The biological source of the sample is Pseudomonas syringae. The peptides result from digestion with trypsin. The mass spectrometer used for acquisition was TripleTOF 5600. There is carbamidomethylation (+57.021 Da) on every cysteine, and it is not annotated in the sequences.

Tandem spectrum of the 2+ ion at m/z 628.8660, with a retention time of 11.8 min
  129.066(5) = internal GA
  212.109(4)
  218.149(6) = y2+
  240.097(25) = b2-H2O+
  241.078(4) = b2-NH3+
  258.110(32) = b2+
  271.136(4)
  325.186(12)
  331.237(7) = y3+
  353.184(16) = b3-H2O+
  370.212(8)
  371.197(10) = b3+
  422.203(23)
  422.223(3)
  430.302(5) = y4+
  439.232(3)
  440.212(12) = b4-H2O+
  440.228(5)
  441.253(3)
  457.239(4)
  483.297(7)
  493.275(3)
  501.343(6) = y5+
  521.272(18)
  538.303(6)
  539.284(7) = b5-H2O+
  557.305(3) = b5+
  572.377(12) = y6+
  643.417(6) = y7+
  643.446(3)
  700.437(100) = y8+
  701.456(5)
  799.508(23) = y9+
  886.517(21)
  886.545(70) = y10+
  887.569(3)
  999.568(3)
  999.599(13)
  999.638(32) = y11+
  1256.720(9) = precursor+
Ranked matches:
1) EQISVGAAAVIAK, 99%
Monoisotopic mass: 1255.7136 Da
Precursor mass error: +3.1 ppm
Explained intensity: 72%
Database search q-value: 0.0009
Precursor neutral mass: 1255.717 Da